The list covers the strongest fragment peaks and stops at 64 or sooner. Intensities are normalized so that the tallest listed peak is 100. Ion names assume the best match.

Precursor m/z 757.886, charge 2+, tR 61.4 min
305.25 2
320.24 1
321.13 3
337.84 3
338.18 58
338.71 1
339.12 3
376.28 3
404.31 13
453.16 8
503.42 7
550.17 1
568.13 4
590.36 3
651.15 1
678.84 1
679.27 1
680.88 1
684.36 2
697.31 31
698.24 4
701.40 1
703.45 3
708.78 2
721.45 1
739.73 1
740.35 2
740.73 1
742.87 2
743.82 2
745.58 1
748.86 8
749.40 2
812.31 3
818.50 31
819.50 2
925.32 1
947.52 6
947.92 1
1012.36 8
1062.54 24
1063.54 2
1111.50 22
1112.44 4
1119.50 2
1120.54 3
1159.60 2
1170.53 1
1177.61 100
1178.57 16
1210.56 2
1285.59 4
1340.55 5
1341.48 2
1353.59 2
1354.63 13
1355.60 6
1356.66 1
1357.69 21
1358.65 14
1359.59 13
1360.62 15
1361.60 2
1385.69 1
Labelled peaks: 321.13 = y2-NH3, 338.18 = y2, 376.28 = a1, 404.31 = b1, 453.16 = y3, 503.42 = b2, 568.13 = y4, 590.36 = b3, 697.31 = y5, 698.24 = y5 13C, 703.45 = b4, 748.86 = p-H2O²⁺, 812.31 = y6, 818.50 = b5, 819.50 = b5 13C, 947.52 = b6, 1012.36 = y8, 1062.54 = b7, 1063.54 = b7 13C, 1111.50 = y9, 1112.44 = y9 13C, 1159.60 = b8-H2O, 1177.61 = b8, 1178.57 = b8 13C, 1340.55 = b9, 1341.48 = b9 13C
Hits: {"(tmtpro)-VVSLDEDDYR": "near certain, 99%"}
Chemical formula: C59[13C]7H104N14[15N]2O24 | Monoisotopic mass: 1513.7585 Da | Intensity explained: 73% | Cleavages seen: 9 of 9 | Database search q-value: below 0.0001 | From protein: DUF5709 domain-containing protein (KY5_5279c, A0A291QFK0) | Residues: 66-75 | Taxon: Streptomyces formicae | Observed mass: 1513.757 Da | Residues the ladder does not order: none

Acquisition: Origin (species): Streptomyces formicae. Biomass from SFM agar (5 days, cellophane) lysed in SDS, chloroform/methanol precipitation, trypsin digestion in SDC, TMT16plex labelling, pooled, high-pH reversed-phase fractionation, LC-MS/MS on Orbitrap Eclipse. Recorded for this sample: material: whole-cell biomass; medium: SFM agar; time: 5 days growth. Proteolysis: trypsin. The instrument was Orbitrap Eclipse, and the fragmentation method was CID. Fragment tolerance: 0.5 m/z.